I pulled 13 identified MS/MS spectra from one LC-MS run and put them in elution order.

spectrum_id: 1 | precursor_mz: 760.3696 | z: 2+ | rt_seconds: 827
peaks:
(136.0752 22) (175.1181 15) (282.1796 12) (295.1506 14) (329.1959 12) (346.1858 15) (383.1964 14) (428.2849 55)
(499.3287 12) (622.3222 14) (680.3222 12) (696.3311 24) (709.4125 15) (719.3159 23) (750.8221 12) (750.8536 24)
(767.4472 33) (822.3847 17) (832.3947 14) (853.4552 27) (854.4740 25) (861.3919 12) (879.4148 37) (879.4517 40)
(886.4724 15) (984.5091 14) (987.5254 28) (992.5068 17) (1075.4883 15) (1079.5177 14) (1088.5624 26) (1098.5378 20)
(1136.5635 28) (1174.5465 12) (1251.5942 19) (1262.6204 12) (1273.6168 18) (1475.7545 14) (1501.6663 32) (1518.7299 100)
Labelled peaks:
y7 719.3159
y8 832.3947
y10 1075.4883
y11 1174.5465
y12 1273.6168
b3 346.1858
b3-CH4SO 282.1796
Sequence: VM(ox)VVDQLPSSGEDK [0.90]
Modifications: oxidation on M2
Calculated mass: 1518.7236 Da
Precursor error: +0.7 ppm
Observed mass: 1518.725 Da

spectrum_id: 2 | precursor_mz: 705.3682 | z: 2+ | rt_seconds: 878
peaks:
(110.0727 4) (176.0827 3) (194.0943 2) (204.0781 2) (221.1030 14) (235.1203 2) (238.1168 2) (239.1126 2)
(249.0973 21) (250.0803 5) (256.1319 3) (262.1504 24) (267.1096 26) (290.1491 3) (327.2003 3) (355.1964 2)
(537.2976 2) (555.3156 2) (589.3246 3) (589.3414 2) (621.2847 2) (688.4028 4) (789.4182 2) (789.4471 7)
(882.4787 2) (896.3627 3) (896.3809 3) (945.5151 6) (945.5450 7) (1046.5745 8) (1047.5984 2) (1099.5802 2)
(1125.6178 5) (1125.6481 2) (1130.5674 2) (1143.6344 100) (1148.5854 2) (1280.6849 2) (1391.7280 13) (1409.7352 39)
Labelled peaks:
y2 262.1504
y5 589.3246
y6 688.4028
y7 789.4471
y9 945.5450
y10 1046.5745
y11 1143.6344
y12 1280.6849
b2 267.1096
b11 1148.5854
y11-H2O 1125.6178
b2-H2O 249.0973
b11-H2O 1130.5674
a2 239.1126
precursor 1409.7352
internal-HP 235.1203
internal-PTGV 355.1964
internal-PTGVTV 555.3156
imm. H 110.0727
Sequence: EHPTGVTVVLDSR [0.99]
Modifications: none
Calculated mass: 1408.7310 Da
Precursor error: -6.5 ppm
Observed mass: 1408.722 Da

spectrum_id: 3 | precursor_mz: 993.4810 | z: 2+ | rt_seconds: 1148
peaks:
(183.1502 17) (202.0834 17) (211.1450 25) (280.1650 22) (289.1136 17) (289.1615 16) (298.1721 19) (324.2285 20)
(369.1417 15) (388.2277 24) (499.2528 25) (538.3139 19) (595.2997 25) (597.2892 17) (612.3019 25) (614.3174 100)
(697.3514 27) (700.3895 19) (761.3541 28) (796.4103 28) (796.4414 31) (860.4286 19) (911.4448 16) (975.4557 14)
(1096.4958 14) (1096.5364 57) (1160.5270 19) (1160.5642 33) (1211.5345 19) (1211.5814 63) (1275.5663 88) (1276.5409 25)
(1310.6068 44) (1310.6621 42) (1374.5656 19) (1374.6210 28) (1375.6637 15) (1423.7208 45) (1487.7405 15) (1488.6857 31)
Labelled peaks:
y2 289.1615
y3 388.2277
y5 614.3174
y6 761.3541
y7 860.4286
y8 975.4557
y10 1160.5270
y11 1275.5663
y12 1374.6210
y13 1487.7405
b2 202.0834
b3 289.1136
b5 499.2528
y5-NH3 597.2892
y10-CH4SO 1096.5364
y13-CH4SO 1423.7208
b4-NH3 369.1417
b6-NH3 595.2997
internal-PI-CO 183.1502
internal-PI 211.1450
internal-PIL 324.2285
Sequence: SNSPILVDGQDVM(ox)PEVNR [0.99]
Modifications: oxidation on M13
Calculated mass: 1984.9524 Da
Precursor error: -2.5 ppm
Observed mass: 1984.947 Da

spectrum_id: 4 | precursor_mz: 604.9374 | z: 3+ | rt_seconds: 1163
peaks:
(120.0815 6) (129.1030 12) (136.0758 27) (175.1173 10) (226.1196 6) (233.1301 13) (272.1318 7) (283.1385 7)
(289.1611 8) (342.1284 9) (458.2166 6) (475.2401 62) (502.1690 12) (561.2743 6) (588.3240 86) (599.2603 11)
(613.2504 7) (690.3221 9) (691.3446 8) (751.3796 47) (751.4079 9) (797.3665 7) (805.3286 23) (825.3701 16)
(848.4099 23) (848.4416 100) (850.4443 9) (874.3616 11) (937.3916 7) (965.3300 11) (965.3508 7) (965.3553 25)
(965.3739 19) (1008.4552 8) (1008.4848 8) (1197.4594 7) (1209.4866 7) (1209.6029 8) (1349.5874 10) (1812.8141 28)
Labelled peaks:
y1 175.1173
y2 289.1611
y3 475.2401
y4 588.3240
y5 751.3796
y6 848.4416
y7 1008.4848
y10 1349.5874
y13++ 825.3701
b5 561.2743
b6 690.3221
b7 805.3286
b8 965.3739
b10++ 613.2504
y2-NH3 272.1318
y3-NH3 458.2166
precursor-NH3+++ 599.2603
internal-PED 342.1284
imm. Y 136.0758
Sequence: YGDKPEDC(cam)PYLWNR [0.99]
Modifications: carbamidomethylation on C8
Calculated mass: 1811.7937 Da
Precursor error: -1.8 ppm
Observed mass: 1811.790 Da

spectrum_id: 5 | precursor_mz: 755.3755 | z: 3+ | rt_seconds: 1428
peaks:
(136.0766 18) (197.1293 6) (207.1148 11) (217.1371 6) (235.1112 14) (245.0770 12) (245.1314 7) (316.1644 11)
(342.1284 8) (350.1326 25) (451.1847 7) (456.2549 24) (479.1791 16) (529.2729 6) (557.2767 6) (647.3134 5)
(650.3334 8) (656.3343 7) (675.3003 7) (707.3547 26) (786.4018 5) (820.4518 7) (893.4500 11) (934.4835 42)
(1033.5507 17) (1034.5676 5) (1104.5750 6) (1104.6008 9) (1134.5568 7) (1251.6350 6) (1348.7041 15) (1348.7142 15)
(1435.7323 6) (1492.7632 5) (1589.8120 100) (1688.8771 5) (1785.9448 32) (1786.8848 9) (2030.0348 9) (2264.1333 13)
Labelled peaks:
y4 456.2549
y6 650.3334
y7 707.3547
y8 820.4518
y9 934.4835
y10 1033.5507
y11 1104.6008
y12 1251.6350
y13 1348.7142
y14 1435.7323
y15 1492.7632
y16 1589.8120
y17 1688.8771
y18 1785.9448
y20 2030.0348
b2 235.1112
b3 350.1326
b4 479.1791
b6 675.3003
y16-H2O++ 786.4018
a2 207.1148
a4 451.1847
internal-PV 197.1293
internal-DE 245.0770
internal-PFA 316.1644
internal-DEP 342.1284
internal-PFAVN 529.2729
imm. Y 136.0766
Sequence: YADEPVPGSPFAVNIGGHPSPR [0.99]
Modifications: none
Calculated mass: 2263.1022 Da
Precursor error: +1.1 ppm
Observed mass: 2263.105 Da

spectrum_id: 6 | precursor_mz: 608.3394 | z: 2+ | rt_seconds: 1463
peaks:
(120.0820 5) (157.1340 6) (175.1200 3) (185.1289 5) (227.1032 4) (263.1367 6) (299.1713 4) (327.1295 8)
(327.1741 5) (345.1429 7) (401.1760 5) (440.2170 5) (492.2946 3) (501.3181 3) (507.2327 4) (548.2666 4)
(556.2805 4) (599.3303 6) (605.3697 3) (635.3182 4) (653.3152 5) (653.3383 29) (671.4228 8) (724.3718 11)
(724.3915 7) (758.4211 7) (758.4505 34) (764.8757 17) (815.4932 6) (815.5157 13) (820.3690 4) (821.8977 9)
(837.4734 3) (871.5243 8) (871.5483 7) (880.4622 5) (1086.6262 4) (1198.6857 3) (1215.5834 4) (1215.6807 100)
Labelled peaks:
y1 175.1200
y4 492.2946
y5 605.3697
y7 815.5157
y9 1086.6262
b3 401.1760
b6 724.3915
b7 837.4734
precursor-H2O++ 599.3303
precursor 1215.6807
imm. F 120.0820
Sequence: ERDPIILFGR [0.85] / DAGTISGLNVLR [0.10]
The evidence is split between these peptides.
Modifications: none
Calculated mass: 1214.6772 Da
Precursor error: -10.6 ppm
Observed mass: 1214.664 Da

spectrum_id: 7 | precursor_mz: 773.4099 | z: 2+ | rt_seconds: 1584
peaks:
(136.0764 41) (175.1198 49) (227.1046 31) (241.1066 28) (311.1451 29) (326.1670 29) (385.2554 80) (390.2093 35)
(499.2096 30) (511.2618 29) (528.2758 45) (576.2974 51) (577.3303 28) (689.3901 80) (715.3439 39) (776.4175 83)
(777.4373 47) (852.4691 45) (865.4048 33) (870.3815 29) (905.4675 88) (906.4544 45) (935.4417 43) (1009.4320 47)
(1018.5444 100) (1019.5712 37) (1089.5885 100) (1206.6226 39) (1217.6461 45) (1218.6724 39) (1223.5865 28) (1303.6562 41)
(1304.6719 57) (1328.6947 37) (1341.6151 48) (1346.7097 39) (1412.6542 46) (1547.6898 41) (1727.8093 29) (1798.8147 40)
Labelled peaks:
y1 175.1198
y3 390.2093
y6 689.3901
y7 776.4175
y8 905.4675
y9 1018.5444
y10 1089.5885
y11 1217.6461
b5 528.2758
Sequence: TVQQALESISVNTR [0.99]
Modifications: none
Calculated mass: 1544.8158 Da
Precursor error: -6.8 ppm
Observed mass: 1544.805 Da

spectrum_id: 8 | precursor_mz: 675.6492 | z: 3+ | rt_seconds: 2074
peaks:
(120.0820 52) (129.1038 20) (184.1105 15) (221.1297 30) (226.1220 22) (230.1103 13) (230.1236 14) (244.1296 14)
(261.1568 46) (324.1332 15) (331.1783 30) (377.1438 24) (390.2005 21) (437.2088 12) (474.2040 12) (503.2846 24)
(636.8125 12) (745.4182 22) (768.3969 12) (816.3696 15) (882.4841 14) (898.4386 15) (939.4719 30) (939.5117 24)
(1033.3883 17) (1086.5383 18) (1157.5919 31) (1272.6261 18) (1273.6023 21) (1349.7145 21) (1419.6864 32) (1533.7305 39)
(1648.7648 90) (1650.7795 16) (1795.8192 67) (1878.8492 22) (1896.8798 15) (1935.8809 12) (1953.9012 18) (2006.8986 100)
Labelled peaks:
y2 261.1568
y3 390.2005
y4 503.2846
y6 745.4182
y7 882.4841
y8 939.4719
y9 1086.5383
y10 1157.5919
y11 1272.6261
y11++ 636.8125
y12 1419.6864
y13 1533.7305
y14 1648.7648
y15 1795.8192
y16 1896.8798
y17 1953.9012
b3 230.1103
b17 1878.8492
y1-H2O 129.1038
y2-NH3 244.1296
y14-NH3++ 816.3696
y17-H2O 1935.8809
b5-H2O 474.2040
internal-GHE 324.1332
internal-FDN 377.1438
imm. F 120.0820
Sequence: AGTFDNFDAFGHELLENK [0.99]
Modifications: none
Calculated mass: 2023.9276 Da
Precursor error: -0.9 ppm
Observed mass: 2023.926 Da

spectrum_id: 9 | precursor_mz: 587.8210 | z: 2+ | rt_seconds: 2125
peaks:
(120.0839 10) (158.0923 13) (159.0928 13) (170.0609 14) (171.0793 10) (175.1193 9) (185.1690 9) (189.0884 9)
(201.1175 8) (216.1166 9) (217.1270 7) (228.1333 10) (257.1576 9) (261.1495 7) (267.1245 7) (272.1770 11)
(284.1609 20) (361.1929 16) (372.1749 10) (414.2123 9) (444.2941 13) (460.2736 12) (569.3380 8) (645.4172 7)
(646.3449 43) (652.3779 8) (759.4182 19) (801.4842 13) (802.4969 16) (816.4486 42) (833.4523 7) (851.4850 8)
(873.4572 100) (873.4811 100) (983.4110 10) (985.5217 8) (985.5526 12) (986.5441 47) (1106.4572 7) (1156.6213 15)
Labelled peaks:
y1 175.1193
y2 361.1929
y3 460.2736
y4 646.3449
y5 759.4182
y6 816.4486
y7 873.4811
y8 986.5441
b2 189.0884
y1-NH3 158.0923
b2-H2O 171.0793
b3-H2O 284.1609
internal-IGG 228.1333
internal-GGIW 414.2123
imm. W 159.0928
Sequence: STIGGIWVWR [0.99]
Modifications: none
Calculated mass: 1173.6295 Da
Precursor error: -1.7 ppm
Observed mass: 1173.627 Da

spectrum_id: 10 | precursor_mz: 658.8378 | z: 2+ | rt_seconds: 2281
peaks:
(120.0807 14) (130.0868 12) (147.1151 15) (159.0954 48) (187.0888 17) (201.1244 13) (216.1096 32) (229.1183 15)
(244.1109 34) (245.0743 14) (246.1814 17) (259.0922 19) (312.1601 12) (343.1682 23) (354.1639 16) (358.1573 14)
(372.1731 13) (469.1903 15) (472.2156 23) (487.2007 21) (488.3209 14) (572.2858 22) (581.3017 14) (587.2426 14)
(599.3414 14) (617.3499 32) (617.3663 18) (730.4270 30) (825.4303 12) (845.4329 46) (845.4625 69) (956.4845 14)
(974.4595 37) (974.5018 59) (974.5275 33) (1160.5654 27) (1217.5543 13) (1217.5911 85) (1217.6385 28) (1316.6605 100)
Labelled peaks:
y1 147.1151
y2 246.1814
y5 617.3499
y6 730.4270
y7 845.4625
y8 974.5018
y9 1160.5654
y10 1217.5911
b4 472.2156
b5 587.2426
y1-NH3 130.0868
y5-H2O 599.3414
y8-H2O 956.4845
y9-NH3++ 572.2858
precursor 1316.6605
internal-DI-CO 201.1244
internal-DI 229.1183
internal-ED 245.0743
internal-EE 259.0922
internal-IEE-H2O 354.1639
internal-EDI 358.1573
internal-IEE 372.1731
internal-EDIE 487.2007
Sequence: VGWEDIEELVK [0.99]
Modifications: none
Calculated mass: 1315.6660 Da
Precursor error: -3.7 ppm
Observed mass: 1315.661 Da

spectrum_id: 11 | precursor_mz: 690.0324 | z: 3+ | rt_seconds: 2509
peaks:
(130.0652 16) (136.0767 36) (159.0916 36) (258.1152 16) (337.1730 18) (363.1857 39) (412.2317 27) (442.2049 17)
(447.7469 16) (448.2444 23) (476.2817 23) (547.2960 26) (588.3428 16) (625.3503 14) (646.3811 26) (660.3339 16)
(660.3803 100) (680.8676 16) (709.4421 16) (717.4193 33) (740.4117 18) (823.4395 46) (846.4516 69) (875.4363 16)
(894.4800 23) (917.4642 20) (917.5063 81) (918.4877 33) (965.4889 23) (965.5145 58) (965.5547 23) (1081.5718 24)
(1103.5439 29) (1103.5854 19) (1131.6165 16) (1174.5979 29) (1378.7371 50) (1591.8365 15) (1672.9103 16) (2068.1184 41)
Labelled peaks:
y3 363.1857
y6 646.3811
y7 717.4193
y8 846.4516
y9 917.5063
y10 1103.5854
y11 1174.5979
b6 547.2960
b7 660.3803
b8 823.4395
b8++ 412.2317
b9 894.4800
b9++ 447.7469
b10 965.5145
imm. Y 136.0767
imm. W 159.0916
Sequence: GHAAPILYAAWAEAGLLSEK [0.99]
Modifications: none
Calculated mass: 2067.0789 Da
Precursor error: -1.7 ppm
Observed mass: 2067.075 Da

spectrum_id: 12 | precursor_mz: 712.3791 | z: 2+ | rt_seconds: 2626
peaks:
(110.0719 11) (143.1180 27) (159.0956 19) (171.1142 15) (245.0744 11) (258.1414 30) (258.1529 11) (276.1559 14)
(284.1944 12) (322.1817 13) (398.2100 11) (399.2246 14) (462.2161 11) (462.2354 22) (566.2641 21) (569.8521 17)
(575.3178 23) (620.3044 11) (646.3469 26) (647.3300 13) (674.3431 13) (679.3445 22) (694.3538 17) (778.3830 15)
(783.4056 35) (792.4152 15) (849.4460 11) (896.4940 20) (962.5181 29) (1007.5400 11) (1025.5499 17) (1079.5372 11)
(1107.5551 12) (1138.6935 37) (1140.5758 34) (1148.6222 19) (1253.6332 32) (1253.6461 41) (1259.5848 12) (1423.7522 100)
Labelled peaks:
y2 276.1559
y3 462.2354
y4 575.3178
y5 646.3469
y6 783.4056
y7 896.4940
y8 1025.5499
y9 1140.5758
y10 1253.6461
b2 171.1142
b3 284.1944
b4 399.2246
b8 849.4460
b9 962.5181
b10 1148.6222
y2-H2O 258.1414
y8-H2O 1007.5400
a2 143.1180
precursor 1423.7522
internal-DE 245.0744
imm. H 110.0719
Sequence: GILDELHALWEK [0.99]
Modifications: none
Calculated mass: 1422.7507 Da
Precursor error: -5.0 ppm
Observed mass: 1422.744 Da

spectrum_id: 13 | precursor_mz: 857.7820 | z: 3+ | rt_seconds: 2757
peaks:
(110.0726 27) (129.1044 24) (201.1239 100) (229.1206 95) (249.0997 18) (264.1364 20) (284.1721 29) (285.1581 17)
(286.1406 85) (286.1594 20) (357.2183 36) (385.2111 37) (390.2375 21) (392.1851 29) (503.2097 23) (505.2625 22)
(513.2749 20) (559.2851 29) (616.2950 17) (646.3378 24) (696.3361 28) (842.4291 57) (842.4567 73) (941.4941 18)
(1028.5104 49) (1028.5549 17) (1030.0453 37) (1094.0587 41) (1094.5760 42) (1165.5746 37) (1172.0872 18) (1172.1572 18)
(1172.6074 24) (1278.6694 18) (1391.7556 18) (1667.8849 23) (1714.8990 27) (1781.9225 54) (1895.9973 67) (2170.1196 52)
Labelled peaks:
y2 284.1721
y5 646.3378
y7 842.4567
y9 1165.5746
y10 1278.6694
y11 1391.7556
y13 1667.8849
y15 1895.9973
y16++ 1030.0453
y17++ 1094.0587
b2 229.1206
b3 286.1406
b4 385.2111
b5 513.2749
y17-NH3 2170.1196
a2 201.1239
internal-GVQ 285.1581
internal-LYL 390.2375
internal-YLD 392.1851
internal-YLDL 505.2625
internal-PVSFQ 559.2851
imm. H 110.0726
Sequence: DLGVQYLDLYLIHWPVSFQHK [0.99]
Modifications: none
Calculated mass: 2570.3322 Da
Precursor error: -3.1 ppm
Observed mass: 2570.324 Da

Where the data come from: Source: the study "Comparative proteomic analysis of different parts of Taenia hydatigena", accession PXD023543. The sample was sourced from Taenia hydatigena. For digestion, trypsin was used. Acquisition was done on TripleTOF 5600.